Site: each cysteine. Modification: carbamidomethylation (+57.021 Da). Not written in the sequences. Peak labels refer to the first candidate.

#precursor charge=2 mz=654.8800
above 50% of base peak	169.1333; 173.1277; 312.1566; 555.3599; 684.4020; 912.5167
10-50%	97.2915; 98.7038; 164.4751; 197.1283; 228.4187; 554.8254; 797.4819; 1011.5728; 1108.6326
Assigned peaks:
555.3599 y5
684.4020 y6
797.4819 y7
912.5167 y8
1011.5728 y9
1108.6326 y10
554.8254 y10 2+
173.1277 a2
169.1333 internal PV-CO
197.1283 internal PV
312.1566 internal PVD
Best match: SIPVDLEGPLLR (prob. 99%)
Modified residues: none
Backbone bonds with an ion: 6 of 11
Organism: Caulobacter vibrioides
Observed mass: 1307.745 Da
Residues whose order the peaks leave open: S1-I2, G8-R12

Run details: The sample was obtained from Caulobacter vibrioides. Recorded for this sample: strain: NA1000 derivative; material: cells; extract: anti-FLAG co-immunoprecipitation after formaldehyde crosslinking. Digestion: trypsin. Precursors were fragmented using HCD; instrument: Q Exactive Plus.